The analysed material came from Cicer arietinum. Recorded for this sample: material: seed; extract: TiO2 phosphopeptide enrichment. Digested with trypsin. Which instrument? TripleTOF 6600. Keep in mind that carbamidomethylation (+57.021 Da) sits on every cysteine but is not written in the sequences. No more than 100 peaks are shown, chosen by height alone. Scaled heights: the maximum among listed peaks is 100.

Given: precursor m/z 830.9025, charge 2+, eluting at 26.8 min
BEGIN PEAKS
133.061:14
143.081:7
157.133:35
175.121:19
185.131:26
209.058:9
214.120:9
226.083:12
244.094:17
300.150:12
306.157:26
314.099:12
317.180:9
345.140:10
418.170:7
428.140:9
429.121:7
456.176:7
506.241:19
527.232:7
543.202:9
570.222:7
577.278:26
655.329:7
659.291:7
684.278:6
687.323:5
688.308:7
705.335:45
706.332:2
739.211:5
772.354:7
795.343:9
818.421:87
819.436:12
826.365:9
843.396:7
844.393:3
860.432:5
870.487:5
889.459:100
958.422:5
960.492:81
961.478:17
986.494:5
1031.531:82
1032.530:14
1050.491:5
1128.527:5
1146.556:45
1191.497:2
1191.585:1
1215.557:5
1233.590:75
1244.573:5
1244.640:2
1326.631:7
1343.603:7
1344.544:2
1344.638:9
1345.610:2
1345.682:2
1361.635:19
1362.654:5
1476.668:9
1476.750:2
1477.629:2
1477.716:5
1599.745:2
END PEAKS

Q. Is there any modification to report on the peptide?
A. The answer is no.

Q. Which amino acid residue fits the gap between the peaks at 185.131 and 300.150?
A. A gap of 115.019 fits aspartate (D), residue mass 115.027.

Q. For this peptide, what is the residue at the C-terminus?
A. Arginine [R].

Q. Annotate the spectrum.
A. 889.459 y8, 818.421 y7, 1031.531 y10, 960.492 y9, 1233.590 y12, 1146.556 y11, 705.335 y6, 157.133 a2, 306.157 y2, 185.131 b2, 577.278 y5, 175.121 y1, 506.241 y4, 1361.635 y13, 244.094 int. DQ, 1032.530 y10 isotope, 300.150 b3, 345.140 int. SDAA, 214.120 int. AAA, 826.365 b9-NH3, 1344.638 y13-NH3, 1476.668 y14, 688.308 y6-NH3, 143.081 int. AA, 418.170 y3-NH3, 772.354 b8, 843.396 b9, 684.278 b7-NH3, 687.323 y6-H2O, 1128.527 y11-H2O, 1215.557 y12-H2O, 844.393 b9 isotope, 706.332 y6 isotope

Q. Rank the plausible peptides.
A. ALDQSDAAAIQAAEMR
Confidence: secure, 99%

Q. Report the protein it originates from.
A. Late embryogenesis abundant protein D-34-like (LOC101501996, A0A1S2XXH2), residues 154 to 169.

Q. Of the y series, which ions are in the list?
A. y1, y2, y4, y5, y6, y7, y8, y9, y10, y11, y12, y13 and y14.

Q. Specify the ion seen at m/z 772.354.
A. Identity of m/z 772.354: b8 - the first 8 residues (ALDQSDAA), charge 1+.

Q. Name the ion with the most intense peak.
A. Peak at m/z 889.459, assigned y8: the last 8 residues (AIQAAEMR), charge 1+.